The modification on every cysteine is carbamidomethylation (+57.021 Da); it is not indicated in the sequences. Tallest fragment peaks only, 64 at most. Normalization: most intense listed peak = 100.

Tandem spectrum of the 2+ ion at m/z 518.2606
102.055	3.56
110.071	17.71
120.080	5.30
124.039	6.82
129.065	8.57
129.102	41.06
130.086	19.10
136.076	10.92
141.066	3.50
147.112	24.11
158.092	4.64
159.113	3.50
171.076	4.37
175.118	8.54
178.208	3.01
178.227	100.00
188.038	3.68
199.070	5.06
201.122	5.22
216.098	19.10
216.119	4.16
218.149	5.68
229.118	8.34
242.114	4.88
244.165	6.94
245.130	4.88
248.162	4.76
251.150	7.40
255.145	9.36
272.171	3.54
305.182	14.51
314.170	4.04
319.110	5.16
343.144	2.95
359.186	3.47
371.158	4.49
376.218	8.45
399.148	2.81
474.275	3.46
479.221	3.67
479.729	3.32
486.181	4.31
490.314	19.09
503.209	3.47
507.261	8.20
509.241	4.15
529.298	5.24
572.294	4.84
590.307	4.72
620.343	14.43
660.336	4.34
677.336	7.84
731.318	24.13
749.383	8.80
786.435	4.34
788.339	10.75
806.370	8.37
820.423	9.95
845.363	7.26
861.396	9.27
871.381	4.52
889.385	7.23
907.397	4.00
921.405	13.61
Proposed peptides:
  TNAELMASAK (prob. 0.99)
Formula: C42H74N12O16S | Monoisotopic mass: 1034.5066 Da | Share of listed intensity explained: 33% | Cleavages seen: 8 of 9 | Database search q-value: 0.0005 | Neutral mass: 1034.507 Da | Peptide ends: one end was not made by the enzyme
Matched peaks: Imm-E = 102.06, y1-H2O = 129.10, y1-NH3 = 130.09, y1 = 147.11, b2-NH3 = 199.07, y2-NH3 = 201.12, b2 = 216.10, y2 = 218.15, y5-H2O++ = 245.13, y3 = 305.18, int. AEL = 314.17, y4 = 376.22, b4-NH3 = 399.15, y5 = 507.26, y6 = 620.34, y7 = 749.38, y8 = 820.42

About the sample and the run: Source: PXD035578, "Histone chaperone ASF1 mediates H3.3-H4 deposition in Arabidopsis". Species: Arabidopsis thaliana. Conditions of this sample: strain: Col-0; method: IP-MS, 140 min gradient, Orbitrap. The peptides come from proteins digested with trypsin. Peptide fragmentation: HCD.